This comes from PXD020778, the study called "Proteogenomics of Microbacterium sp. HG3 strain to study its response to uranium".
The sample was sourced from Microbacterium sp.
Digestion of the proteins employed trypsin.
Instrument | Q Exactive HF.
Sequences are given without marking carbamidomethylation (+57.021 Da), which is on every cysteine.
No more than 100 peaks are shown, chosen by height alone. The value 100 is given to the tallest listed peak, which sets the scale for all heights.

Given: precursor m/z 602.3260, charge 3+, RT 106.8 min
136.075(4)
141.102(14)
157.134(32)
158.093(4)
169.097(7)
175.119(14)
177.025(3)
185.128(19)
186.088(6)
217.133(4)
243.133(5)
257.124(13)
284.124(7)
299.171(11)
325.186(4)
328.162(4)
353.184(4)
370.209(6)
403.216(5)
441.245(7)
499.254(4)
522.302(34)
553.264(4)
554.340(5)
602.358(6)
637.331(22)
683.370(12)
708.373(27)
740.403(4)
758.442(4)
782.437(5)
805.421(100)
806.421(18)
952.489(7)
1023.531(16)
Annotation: 175.119 (y(1) +R) | 522.302 (y(4) +SIF) | 637.331 (y(5) +D) | 708.373 (y(6) +A) | 805.421 (y(7) +P) | 403.216 (y(7)++) | 952.489 (y(8) +F) | 1023.531 (y(9) +A) | 185.128 (b(2) +AL) | 299.171 (b(3) +N) | 370.209 (b(4) +A) | 441.245 (b(5) +A) | 683.370 (b(7) +LE) | 782.437 (b(8) +V) | 158.093 (y(1)-NH3) | 353.184 (b(4)-NH3) | 157.134 (a(2)) | 141.102 (PA-CO internal) | 169.097 (PA internal) | 186.088 (NA internal) | 243.133 (LE internal) | 257.124 (NAA internal) | 284.124 (PAD internal) | 806.421 (y(7) M+1)
Peptide call: ALNAALEVAFPADSIFR (near certain)
Chemical formula: C83H129N21O24
Theoretical neutral mass: 1803.9519 Da
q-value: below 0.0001
Residues whose order the peaks leave open: A1-L2, L6-E7, S14-F16